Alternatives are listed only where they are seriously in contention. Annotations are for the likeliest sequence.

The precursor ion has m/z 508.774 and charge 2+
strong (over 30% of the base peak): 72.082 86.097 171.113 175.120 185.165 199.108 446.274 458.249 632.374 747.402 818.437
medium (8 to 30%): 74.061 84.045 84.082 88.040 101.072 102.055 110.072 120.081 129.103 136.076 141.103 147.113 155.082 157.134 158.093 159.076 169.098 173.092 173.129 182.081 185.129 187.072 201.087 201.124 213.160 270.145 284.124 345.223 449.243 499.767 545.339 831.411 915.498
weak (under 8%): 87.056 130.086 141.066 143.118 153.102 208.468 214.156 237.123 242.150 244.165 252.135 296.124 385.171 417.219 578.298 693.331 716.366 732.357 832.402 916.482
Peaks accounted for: 175.120 (y(1) +R) | 345.223 (y(3) +GI) | 446.274 (y(4) +T) | 545.339 (y(5) +V) | 632.374 (y(6) +S) | 747.402 (y(7) +D) | 818.437 (y(8) +A) | 915.498 (y(9) +P) | 458.249 (y(9)++) | 199.108 (b(2) +TP) | 270.145 (b(3) +A) | 385.171 (b(4) +D) | 158.093 (y(1)-NH3) | 449.243 (y(9)-H2O++) | 252.135 (b(3)-H2O) | 74.061 (a(1)) | 171.113 (a(2)) | 242.150 (a(3)) | 499.767 (parent-H2O++) | 141.066 (internal TG-H2O) | 141.103 (internal PA-CO) | 159.076 (internal TG) | 169.098 (internal PA) | 173.129 (internal VT-CO) | 187.072 (internal AD) | 201.124 (internal VT) | 284.124 (internal PAD) | 72.082 (imm. V) | 86.097 (imm. L/I) | 88.040 (imm. D)
Rank 1: TPADSVTGIR (prob. 0.99)
Mods: none
Monoisotopic mass: 1015.5298 Da
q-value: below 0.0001

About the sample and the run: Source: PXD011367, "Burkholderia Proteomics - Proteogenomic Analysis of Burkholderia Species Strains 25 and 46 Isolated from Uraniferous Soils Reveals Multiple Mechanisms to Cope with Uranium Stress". organism=Burkholderia sp. H5.7(2011). Sample details: strain: SRS-46; genome: SAMN08567954; material: cells; treatment: uranyl nitrate; dose: 1000 µM uranium; time: 1 day; medium: 4 M medium with 0.04% yeast extract. enzyme=trypsin. Measured on Q Exactive.